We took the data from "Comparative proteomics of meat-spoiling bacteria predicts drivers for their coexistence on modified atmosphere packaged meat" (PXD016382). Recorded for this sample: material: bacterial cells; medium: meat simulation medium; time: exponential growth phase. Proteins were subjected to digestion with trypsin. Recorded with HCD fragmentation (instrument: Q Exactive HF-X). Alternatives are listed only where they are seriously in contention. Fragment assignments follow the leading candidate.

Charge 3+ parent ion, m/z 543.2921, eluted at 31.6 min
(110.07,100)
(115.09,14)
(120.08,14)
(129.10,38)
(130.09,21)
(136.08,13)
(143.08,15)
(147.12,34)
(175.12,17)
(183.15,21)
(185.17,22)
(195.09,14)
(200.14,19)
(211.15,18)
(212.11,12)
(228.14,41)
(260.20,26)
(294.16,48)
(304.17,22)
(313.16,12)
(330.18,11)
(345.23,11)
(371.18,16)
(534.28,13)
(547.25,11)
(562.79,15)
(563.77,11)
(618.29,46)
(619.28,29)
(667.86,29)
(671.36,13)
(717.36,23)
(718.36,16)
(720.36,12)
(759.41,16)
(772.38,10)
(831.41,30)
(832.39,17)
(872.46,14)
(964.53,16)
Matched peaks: 110.07 imm(H), 294.16 b3, 129.10 a2, 147.12 y1, 667.86 y11^2, 260.20 y2, 130.09 y1-NH3, 964.53 y8, 371.18 internal-PIC(cam), 562.79 y9^2, 563.77 b10^2
Call: VGHPIC(cam)PNHNIEIK [90%]
Modified residues: carbamidomethylation on C6 | Calculated monoisotopic mass: 1626.8300 Da | Share of listed intensity explained: 40% | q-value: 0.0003 | Source protein: UvrABC system protein A (uvrA, A0A2X0SCH9) | Residues: 118-131 | Protein's organism: Brochothrix thermosphacta
Probably co-isolated: AALNVAENER/2 at m/z 543.79, with 143.08 b2, 175.12 y1, 304.17 y2, 547.25 y4, 618.29 y5, 717.36 y6, 831.41 y7